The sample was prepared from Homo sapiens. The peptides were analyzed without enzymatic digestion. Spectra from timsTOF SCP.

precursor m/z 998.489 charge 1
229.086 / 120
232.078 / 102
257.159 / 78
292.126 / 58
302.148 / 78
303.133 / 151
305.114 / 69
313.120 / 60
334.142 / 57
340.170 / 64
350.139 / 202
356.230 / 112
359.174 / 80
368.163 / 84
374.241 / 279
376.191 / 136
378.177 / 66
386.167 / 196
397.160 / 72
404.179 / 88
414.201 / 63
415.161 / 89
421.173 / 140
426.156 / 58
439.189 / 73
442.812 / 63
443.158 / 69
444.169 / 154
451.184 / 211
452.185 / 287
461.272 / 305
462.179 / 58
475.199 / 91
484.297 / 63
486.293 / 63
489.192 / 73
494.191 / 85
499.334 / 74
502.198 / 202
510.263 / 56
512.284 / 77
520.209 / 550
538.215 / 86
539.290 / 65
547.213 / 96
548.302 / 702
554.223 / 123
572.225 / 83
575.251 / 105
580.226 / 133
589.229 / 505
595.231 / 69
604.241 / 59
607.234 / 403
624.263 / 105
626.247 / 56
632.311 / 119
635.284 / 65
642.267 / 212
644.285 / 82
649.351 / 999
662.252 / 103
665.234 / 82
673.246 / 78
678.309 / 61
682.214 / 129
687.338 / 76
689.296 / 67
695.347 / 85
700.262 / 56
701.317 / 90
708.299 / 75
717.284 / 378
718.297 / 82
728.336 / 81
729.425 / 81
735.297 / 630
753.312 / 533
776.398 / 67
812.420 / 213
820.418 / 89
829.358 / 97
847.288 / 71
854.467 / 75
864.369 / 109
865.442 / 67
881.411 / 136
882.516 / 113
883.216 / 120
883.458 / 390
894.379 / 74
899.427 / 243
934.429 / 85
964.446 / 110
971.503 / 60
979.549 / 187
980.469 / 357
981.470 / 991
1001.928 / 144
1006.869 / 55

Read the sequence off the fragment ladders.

Neutral precursor mass: 997.482 Da, from m/z 998.489 at charge 1+.

Here is the y series, read from the C-terminus and starting from water plus a proton (19.018):
y? 374.241: +355.223 = an unread stretch
y? 461.272: +87.031 = S
y? 548.302: +87.030 = S
y? 649.351: +101.049 = T
y? 812.420: +163.069 = Y
y? 883.458: +71.038 = A
Intact peptide (MH+) less the final y ion: 115.03 = D

We read the b series from the N-terminus, starting from a proton (1.007):
b? 350.139: +349.132 = a gap (could be W + Y, in either order)
b? 451.184: +101.045 = T
b? 538.215: +87.031 = S
b? 753.312: +215.097 = a gap (could be N + T, or Q + S, in either order)
b? 881.411: +128.099 = K
MH+ minus water minus the last b ion: 99.07 = V

From b 753.312, y 374.241 and the neutral mass: 128.06 = Q

The matched sequence, DAYTSSQKV, has a theoretical mass of 997.472 Da.

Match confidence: 99%
Ion assignments: 257.159 is internal-QK | 303.133 is internal-SSQ | 350.139 is b(3) | 356.230 is y(3)-18 | 374.241 is y(3) | 404.179 is internal-TSSQ | 439.189 is internal-YTSS | 451.184 is b(4) | 461.272 is y(4) | 520.209 is b(5)-18 | 538.215 is b(5) | 548.302 is y(5) | 607.234 is b(6)-18 | 649.351 is y(6) | 735.297 is b(7)-18 | 753.312 is b(7) | 812.420 is y(7) | 864.369 is b(8)-17 | 865.442 is y(8)-18 | 881.411 is b(8) | 883.458 is y(8) | 980.469 is prec-18 | 981.470 is prec-17